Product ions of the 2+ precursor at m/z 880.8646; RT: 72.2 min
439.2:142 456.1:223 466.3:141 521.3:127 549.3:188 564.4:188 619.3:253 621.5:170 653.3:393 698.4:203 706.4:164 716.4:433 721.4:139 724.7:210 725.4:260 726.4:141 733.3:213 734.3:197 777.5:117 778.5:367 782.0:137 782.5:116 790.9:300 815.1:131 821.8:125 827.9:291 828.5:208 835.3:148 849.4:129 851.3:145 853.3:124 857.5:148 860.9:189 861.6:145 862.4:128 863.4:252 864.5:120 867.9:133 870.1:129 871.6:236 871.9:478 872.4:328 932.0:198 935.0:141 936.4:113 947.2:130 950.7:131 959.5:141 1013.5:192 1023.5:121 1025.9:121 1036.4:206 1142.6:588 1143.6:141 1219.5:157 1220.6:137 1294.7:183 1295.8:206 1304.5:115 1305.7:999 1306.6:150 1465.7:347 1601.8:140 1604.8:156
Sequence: (tmtpro)-SEGFC(cam)QEYC(cam)NY
ID confidence: 99%
Mods: a TMTpro tag on the N-terminus, carbamidomethylation on C5 and carbamidomethylation on C9
Chemical formula: C69[13C]7H106N16[15N]2O26S2
Mass error: +0.2 ppm
Share of listed intensity explained: 33%
Backbone bonds with an ion: 6 of 10
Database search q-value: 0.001
Observed mass: 1759.715 Da
Identified fragments: 439.2 -> y3-17; 456.1 -> y3; 521.3 -> b2; 619.3 -> y4; 725.4 -> b4; 726.4 -> b4 13C; 857.5 -> a5; 871.9 -> p-18^2+; 1013.5 -> b6; 1036.4 -> y7; 1142.6 -> b7; 1143.6 -> b7 13C; 1305.7 -> b8; 1306.6 -> b8 13C; 1465.7 -> b9

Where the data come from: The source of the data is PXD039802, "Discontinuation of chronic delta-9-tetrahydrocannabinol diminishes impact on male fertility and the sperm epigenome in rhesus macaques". The biological source of the sample is Macaca mulatta. Cleaved with trypsin. Acquisition instrument: Orbitrap Fusion. Low-resolution MS/MS; allow 0.5 m/z on fragment masses.